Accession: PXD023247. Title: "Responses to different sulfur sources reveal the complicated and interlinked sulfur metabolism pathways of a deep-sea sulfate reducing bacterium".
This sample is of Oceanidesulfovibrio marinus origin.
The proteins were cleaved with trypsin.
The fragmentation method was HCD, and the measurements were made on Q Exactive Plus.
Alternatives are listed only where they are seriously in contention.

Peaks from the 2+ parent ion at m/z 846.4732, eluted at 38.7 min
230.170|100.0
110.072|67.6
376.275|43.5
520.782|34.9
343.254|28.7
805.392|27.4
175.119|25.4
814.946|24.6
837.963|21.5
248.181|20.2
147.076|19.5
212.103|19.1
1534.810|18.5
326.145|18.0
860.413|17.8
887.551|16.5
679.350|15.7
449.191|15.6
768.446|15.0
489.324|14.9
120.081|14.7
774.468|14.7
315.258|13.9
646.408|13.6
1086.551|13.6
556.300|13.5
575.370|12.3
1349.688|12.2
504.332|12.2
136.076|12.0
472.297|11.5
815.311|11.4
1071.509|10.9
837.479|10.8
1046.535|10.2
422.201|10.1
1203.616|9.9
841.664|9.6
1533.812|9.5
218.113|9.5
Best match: [TMT6plex]-IEW[Dioxidation]DIQAAQK[TMT6plex] 90%
PTMs: a TMT 6/10/11-plex tag on the N-terminus, dioxidation on W3 and a TMT 6/10/11-plex tag on K10
Formula: C70[13C]8H124N16[15N]2O23
Theoretical neutral mass: 1690.9296 Da
Precursor error: +1.3 ppm
Matched intensity: 43%
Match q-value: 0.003
Source protein: Glutamine--fructose-6-phosphate aminotransferase [isomerizing] (glmS, A0ABX6NHY8)
Organism: Oceanidesulfovibrio marinus
Measured neutral mass: 1690.932 Da
Residues whose order the peaks leave open: W3-D4
Peaks accounted for:
* 230.170 = tag ion
* 315.258 = a1
* 343.254 = b1
* 376.275 = y1
* 472.297 = b2
* 504.332 = y2
* 575.370 = y3
* 646.408 = y4
* 774.468 = y5
* 805.392 = b4
* 837.963 = p-17^2
* 887.551 = y6
* 1046.535 = b6
* 1203.616 = y8-17
* 1349.688 = y9